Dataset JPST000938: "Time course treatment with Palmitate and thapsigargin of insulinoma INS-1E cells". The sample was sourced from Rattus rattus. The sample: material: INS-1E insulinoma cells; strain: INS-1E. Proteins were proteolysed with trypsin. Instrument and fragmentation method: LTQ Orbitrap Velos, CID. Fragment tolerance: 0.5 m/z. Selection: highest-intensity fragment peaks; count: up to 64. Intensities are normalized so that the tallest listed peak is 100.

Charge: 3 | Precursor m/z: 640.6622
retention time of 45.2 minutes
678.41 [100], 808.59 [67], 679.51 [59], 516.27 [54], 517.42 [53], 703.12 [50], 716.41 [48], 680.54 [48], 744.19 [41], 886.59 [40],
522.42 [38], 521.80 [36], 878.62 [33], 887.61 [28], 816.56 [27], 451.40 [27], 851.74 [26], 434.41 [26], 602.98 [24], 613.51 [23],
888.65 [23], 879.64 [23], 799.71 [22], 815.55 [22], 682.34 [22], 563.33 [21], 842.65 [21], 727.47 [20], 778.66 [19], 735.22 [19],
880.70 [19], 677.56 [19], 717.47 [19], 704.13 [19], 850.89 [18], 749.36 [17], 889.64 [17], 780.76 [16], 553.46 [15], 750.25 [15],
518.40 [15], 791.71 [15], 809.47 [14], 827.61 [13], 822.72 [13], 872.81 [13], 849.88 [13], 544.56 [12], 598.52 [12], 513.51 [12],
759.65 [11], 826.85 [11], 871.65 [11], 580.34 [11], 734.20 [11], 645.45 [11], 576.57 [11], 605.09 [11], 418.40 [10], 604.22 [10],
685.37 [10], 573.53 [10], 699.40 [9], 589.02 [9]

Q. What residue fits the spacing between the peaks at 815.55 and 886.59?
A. The residue matching the gap of 71.04 is alanine (A), residue mass 71.04.

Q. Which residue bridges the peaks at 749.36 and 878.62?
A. The peaks are 129.26 apart, matching glutamate (E) with residue mass 129.04.

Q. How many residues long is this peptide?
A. Peptide length = 14 residues.

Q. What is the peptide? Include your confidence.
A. (+304.21)-EEDAERAVAELNNR
Est. probability: 0.99

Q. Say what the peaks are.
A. b_1 = 434.41, y_4 = 516.27, y_9^2 = 521.80, b_7^2 = 553.46, b_2 = 563.33, b_8^2 = 602.98, y_5 = 645.45, b_3 = 678.41, b_10^2 = 703.12, y_6 = 716.41, y_6 iso1 = 717.47, y_13^2 = 744.19, b_4 = 749.36, b_11^2 = 759.65, y_7 = 815.55, b_12^2 = 816.56, b_5 = 878.62, b_5 iso1 = 879.64, y_8 = 886.59, y_8 iso1 = 887.61

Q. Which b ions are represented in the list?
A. b1, b2, b3, b4, b5, b7, b8, b10, b11 and b12.

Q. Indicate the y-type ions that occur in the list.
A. y4, y5, y6, y7, y8, y9 and y13.

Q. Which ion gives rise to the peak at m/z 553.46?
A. The ion observed at m/z 553.46 is b_7^2. It represents the first 7 residues (EEDAERA), charge 2+.

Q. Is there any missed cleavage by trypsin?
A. 1, located after R6.